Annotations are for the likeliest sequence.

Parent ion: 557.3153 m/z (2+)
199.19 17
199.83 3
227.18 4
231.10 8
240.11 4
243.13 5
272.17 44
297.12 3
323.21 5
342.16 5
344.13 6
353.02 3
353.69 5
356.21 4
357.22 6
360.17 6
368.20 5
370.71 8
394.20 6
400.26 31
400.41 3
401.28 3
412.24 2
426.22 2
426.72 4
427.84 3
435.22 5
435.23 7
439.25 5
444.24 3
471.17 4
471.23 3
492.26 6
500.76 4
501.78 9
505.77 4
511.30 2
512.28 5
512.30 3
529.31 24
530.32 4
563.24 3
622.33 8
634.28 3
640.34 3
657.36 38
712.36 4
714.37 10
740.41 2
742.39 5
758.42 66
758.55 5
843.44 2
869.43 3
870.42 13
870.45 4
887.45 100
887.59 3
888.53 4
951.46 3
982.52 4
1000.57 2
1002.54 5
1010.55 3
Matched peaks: 227.18 = b2 | 231.10 = internal ET | 243.13 = internal IE | 272.17 = y2 | 356.21 = b3 | 370.71 = y6-H2O++ | 400.26 = y3 | 435.23 = y7-H2O++ | 444.24 = y7++ | 492.26 = y8-NH3++ | 511.30 = y4-H2O | 512.28 = y4-NH3 | 529.31 = y4 | 640.34 = y5-NH3 | 657.36 = y5 | 714.37 = b6 | 740.41 = y6-H2O | 758.42 = y6 | 869.43 = y7-H2O | 870.42 = y7-NH3 | 887.45 = y7 | 982.52 = y8-H2O
First choice: LIETQEKPR
Match probability: 99%
Mods: none; Elemental formula: C48H84N14O16; Calculated mass: 1112.6190 Da; Precursor mass error: -2.6 ppm; Intensity explained: 68%; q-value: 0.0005; Neutral mass: 1112.616 Da; Order not fixed by the main ion series: P8-R9

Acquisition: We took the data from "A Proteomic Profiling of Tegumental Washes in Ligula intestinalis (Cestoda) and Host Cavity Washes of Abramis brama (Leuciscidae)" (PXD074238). Protease: trypsin. Data acquired on timsTOF Pro.